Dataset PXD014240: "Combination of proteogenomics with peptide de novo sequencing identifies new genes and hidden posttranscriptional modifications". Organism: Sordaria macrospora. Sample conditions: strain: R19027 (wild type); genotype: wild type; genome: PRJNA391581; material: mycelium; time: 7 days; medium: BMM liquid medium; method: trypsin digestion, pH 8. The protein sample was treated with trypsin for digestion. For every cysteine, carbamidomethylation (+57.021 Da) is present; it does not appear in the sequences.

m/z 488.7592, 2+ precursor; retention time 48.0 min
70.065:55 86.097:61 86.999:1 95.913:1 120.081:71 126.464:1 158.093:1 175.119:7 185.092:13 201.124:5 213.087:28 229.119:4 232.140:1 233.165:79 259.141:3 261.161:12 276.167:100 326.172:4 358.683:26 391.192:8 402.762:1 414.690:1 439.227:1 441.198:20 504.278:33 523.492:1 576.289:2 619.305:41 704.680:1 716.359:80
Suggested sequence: LFPDIDTR
Probability correct: 0.99
PTMs: none | Error: +1.3 ppm | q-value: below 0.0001 | Source protein: isopentenyl-diphosphate Delta-isomerase (SMACR_04800, A0A8S9A3L4) | Position in protein: 21-28 | Precursor neutral mass: 975.504 Da
What each peak is:
- P immonium, 70.07
- L/I immonium, 86.10
- F immonium, 120.08
- y1-NH3, 158.09
- y1, 175.12
- int(PD-CO), 185.09
- int(DI-CO), 201.12
- int(PD), 213.09
- int(DI), 229.12
- a2, 233.17
- y2-NH3, 259.14
- b2, 261.16
- y2, 276.17
- int(PDI), 326.17
- y6 2+, 358.68
- y3, 391.19
- int(PDID), 441.20
- y4, 504.28
- y5, 619.31
- y6, 716.36